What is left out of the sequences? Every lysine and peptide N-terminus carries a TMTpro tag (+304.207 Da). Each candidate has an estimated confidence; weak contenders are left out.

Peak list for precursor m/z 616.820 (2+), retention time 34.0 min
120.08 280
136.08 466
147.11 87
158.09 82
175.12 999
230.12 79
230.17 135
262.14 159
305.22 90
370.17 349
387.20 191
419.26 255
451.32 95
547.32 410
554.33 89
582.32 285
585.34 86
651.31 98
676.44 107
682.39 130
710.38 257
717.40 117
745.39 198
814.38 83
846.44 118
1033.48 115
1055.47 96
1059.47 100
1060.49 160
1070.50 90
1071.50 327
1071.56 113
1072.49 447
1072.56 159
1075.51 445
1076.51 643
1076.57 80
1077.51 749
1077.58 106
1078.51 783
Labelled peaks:
ion	m/z
y1+	175.12
y3+	387.20
y5+	651.31
y6+	814.38
b1+	419.26
b2+	582.32
b3+	745.39
b4+	846.44
y1-NH3+	158.09
y3-NH3+	370.17
a2+	554.33
a3+	717.40
Imm-Y	136.08
tag ion	305.22
Leading candidate: NYYTPDR
Certainty: confident
Alternatives: none in contention
Elemental formula: C49[13C]7H82N12[15N]2O17; Backbone bonds with an ion: 5 of 6; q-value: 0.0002; Order not fixed by the main ion series: P5-D6

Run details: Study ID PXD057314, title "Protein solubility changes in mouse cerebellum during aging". Biological source: Mus musculus. Tissue fractions separated on short gels, in-gel trypsin digestion, TMT 18-plex labelling, pooling, basic pH RP offline fractionation, then nano C18 RP LC-MS/MS (90 min) on Orbitrap Exploris 480 in data-dependent HCD mode. The sample: run type: fraction series; material: cerebellum; fraction: 54. The digesting enzyme was trypsin. The peptide ions were fragmented by HCD; the mass spectrometer was Orbitrap Exploris 480.